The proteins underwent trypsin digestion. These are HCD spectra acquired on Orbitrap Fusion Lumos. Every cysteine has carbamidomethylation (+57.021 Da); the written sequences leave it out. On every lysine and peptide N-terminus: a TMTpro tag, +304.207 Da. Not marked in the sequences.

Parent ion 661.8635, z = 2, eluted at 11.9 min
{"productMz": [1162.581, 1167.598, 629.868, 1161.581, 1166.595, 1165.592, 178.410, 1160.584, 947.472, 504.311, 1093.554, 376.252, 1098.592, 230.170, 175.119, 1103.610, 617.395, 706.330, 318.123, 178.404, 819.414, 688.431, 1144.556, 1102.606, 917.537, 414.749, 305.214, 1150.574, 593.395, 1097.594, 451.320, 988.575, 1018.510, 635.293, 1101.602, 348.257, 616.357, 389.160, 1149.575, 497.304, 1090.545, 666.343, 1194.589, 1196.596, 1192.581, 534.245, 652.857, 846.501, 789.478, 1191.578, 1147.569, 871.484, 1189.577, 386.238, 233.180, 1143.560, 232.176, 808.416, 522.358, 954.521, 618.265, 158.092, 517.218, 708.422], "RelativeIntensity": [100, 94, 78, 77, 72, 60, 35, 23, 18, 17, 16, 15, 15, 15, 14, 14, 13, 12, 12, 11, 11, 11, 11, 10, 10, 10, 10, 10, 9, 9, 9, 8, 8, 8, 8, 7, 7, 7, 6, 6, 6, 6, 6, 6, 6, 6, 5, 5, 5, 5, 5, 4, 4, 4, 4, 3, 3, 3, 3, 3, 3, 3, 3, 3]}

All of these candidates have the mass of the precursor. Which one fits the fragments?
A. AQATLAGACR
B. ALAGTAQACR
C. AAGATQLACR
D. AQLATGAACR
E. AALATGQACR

D, that is, AQLATGAACR. b and y ion matches: 9 for A, 9 for B, 7 for C, 14 for D and 7 for E.

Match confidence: 99%
Labelled peaks:
mz,ion
175.119,y1
534.245,y5
635.293,y6
706.330,y7
819.414,y8
947.472,y9
376.252,b1
504.311,b2
617.395,b3
688.431,b4
789.478,b5
846.501,b6
917.537,b7
988.575,b8
158.092,y1-NH3
318.123,y2-NH3
389.160,y3-NH3
517.218,y5-NH3
618.265,y6-NH3
348.257,a1
652.857,p-H2O++
305.214,cleaved tag